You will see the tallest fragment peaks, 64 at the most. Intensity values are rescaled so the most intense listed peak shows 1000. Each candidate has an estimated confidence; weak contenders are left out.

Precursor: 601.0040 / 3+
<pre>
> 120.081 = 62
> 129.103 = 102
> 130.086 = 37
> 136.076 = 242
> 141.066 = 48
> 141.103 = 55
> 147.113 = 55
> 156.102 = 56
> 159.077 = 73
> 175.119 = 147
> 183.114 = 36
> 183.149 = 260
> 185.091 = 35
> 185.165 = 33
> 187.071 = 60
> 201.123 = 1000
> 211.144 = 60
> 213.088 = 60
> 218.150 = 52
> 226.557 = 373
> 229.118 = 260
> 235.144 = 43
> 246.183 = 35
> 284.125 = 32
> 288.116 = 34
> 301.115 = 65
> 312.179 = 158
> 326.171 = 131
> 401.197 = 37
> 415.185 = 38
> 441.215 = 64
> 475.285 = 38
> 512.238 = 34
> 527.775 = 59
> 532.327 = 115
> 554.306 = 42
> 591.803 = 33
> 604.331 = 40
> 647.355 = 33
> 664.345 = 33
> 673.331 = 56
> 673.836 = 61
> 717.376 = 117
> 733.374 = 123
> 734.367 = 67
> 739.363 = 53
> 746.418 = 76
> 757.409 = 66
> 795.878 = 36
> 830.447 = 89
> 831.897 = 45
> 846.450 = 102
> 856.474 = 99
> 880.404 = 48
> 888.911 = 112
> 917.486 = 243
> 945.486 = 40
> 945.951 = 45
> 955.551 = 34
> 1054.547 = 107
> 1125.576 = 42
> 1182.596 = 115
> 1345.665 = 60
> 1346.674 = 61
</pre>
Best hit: TGEIKDLVVIEESGIAK
How sure: 99%
Close rivals: nothing close
Modifications: none; Formula: C79H137N19O28; Calculated monoisotopic mass: 1799.9880 Da; Precursor mass error: +1.2 ppm; Bond coverage: 11 of 16; Source protein: Alanine--tRNA ligase (ALA1, S8E422); Observed mass: 1799.990 Da; Order not fixed by the main ion series: T1-G2, K5-L7, S13-I15
Labelled peaks: 147.113 [y1], 218.150 [y2], 475.285 [y5], 604.331 [y6], 733.374 [y7], 846.450 [y8], 159.077 [b2], 288.116 [b3], 401.197 [b4], 757.409 [b7], 856.474 [b8], 955.551 [b9], 129.103 [y1-H2O], 130.086 [y1-NH3], 201.123 [y2-NH3], 141.066 [b2-H2O]

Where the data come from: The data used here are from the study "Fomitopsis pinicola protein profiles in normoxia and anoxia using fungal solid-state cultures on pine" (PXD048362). The material is from Fomitopsis pinicola. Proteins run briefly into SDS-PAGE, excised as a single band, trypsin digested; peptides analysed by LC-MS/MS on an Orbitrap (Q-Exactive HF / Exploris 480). Enzyme used for proteolysis: trypsin. Mass spectrometer used: Orbitrap Exploris 480.